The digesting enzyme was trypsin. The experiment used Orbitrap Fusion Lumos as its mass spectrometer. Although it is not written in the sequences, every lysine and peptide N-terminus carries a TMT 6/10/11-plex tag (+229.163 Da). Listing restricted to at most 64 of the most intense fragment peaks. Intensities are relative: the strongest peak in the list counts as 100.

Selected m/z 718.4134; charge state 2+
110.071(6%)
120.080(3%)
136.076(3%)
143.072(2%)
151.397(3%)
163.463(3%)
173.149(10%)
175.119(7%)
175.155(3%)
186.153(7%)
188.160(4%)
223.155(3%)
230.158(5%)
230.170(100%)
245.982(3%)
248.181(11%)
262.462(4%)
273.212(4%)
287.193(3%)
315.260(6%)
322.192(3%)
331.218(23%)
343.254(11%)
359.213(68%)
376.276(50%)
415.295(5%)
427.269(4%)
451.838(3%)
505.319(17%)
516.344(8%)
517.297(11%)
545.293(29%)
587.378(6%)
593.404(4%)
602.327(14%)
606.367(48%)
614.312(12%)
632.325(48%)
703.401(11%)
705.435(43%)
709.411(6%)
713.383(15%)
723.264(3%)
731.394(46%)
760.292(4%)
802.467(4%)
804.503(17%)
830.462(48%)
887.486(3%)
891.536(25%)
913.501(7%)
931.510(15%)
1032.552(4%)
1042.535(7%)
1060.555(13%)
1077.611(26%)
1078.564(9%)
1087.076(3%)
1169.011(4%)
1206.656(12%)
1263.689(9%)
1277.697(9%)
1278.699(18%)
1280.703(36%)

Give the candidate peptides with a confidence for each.
1. EWSVVTEK (99%)

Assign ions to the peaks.
intact tag 230.170; a1 331.218; b1 359.213; y1 376.276; y2 505.319; a2 517.297; b2 545.293; y3 606.367; b3-H2O 614.312; b3 632.325; a4 703.401; y4 705.435; precursor-H2O++ 709.411; b4-H2O 713.383; b4 731.394; a5 802.467; y5 804.503; b5 830.462; y6 891.536; b6-H2O 913.501; b6 931.510; a7 1032.552; b7-H2O 1042.535; b7 1060.555; y7 1077.611

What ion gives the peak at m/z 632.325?
m/z 632.325 is identified as b3, representing the first 3 residues (EWS), charge 1+.

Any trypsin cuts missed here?
No missed cleavages.